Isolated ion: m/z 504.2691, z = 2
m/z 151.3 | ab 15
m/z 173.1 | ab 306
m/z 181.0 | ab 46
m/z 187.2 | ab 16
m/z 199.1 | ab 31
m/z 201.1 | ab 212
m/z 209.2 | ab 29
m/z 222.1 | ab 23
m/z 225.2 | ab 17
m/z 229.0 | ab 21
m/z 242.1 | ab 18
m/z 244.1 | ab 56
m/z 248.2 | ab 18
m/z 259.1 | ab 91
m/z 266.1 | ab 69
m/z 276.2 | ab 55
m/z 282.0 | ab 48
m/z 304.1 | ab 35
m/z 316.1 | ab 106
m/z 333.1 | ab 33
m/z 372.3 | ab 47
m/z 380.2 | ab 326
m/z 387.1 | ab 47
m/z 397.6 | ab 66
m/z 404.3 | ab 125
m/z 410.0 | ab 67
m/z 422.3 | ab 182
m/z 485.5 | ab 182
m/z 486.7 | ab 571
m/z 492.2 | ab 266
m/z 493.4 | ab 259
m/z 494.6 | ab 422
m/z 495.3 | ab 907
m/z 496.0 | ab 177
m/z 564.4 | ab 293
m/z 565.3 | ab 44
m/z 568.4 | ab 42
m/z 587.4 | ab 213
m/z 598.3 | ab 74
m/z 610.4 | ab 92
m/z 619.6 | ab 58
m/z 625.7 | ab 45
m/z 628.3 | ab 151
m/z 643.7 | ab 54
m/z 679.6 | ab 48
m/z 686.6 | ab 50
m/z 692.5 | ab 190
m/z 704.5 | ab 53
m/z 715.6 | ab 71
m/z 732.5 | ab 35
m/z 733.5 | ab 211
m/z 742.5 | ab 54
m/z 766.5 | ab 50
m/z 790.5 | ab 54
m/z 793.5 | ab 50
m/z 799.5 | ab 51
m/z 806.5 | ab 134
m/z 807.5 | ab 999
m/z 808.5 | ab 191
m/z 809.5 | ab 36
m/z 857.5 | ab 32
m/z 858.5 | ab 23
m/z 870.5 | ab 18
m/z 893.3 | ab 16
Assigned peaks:
y1	151.3
y2	266.1
y3	380.2
y4	493.4
y5	564.4
y6	692.5
y7	807.5
y7^2+	404.3
b2	201.1
b3	316.1
b6	628.3
b7	742.5
b8	857.5
y2-H2O	248.2
b6-H2O	610.4
a2	173.1
precursor-H2O^2+	495.3
y5 isotope	565.3
y7 isotope	808.5
b8 isotope	858.5
Sequence: SLDQAINDK(+4.03)
Estimated probability: 0.99
Modified residues: a SILAC label on K9
Elemental formula: C41H66[2H]4N12O17
Monoisotopic mass: 1006.5233 Da
Intensity explained: 53%
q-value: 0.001

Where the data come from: The sample was sourced from Homo sapiens. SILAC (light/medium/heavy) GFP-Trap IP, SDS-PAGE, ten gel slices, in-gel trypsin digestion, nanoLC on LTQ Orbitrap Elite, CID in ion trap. The sample: strain: Flp-In T-REx 293; material: cells; time: 3 h induction. Peptides were generated by digestion with trypsin. The instrument in this experiment was LTQ Orbitrap Elite. The fragment scans are low resolution (about ±0.5 m/z).